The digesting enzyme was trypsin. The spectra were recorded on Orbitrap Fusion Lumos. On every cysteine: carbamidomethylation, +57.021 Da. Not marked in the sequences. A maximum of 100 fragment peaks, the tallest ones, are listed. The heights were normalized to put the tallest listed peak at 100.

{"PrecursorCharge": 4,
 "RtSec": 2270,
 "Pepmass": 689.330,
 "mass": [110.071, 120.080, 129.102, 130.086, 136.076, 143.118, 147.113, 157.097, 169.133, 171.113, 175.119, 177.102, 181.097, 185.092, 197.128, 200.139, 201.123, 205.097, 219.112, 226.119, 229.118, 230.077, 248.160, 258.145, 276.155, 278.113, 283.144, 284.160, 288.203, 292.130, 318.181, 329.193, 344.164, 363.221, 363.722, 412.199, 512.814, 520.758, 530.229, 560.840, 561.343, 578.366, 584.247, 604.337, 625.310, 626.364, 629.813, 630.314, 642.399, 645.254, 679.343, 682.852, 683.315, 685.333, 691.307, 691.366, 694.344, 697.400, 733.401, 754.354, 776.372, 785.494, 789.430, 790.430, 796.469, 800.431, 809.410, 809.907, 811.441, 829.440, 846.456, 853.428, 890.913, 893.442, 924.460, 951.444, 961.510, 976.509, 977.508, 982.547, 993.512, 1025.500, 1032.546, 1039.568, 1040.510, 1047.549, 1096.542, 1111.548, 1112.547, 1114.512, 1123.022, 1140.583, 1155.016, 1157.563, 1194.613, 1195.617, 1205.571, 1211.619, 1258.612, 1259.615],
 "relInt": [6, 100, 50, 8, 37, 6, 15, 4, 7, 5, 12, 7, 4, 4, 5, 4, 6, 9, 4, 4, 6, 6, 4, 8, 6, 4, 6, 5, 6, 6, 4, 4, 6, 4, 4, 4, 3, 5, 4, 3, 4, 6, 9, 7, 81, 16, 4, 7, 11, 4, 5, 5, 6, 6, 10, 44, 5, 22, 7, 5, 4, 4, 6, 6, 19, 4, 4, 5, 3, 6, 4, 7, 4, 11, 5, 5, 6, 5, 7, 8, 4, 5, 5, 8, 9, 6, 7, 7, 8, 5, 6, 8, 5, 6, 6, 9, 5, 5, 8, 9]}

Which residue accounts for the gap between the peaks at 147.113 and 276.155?
Gap: 129.042 | Match: glutamate (E) | Residue mass: 129.043

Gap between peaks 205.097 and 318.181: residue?
The observed gap, 113.084, agrees with the residue mass of leucine or isoleucine (L/I), 113.084.

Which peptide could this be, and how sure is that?
FGIKPVM[+15.9949]GEDNYQFAFDDKM[+15.9949]IEK - 90%

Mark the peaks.
147.11 y1+; 276.16 y2+; 1112.55 y9+; 1259.62 y10+; 630.31 y10++; 694.34 y11++; 1155.02 y19++; 205.10 b2+; 318.18 b3+; 642.40 b6+; 789.43 b7+; 846.46 b8+; 129.10 y1-H2O+; 130.09 y1-NH3+; 258.15 y2-H2O+; 685.33 y11-H2O++; 829.44 b8-NH3+; 177.10 a2+; 344.16 internal-PVM[+15.9949]; 530.23 internal-PVM[+15.9949]GE; 645.25 internal-PVM[+15.9949]GED; 120.08 imm. F; 136.08 imm. Y

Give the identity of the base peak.
Ion imm. F is the peak at m/z 120.080: the immonium ion of phenylalanine.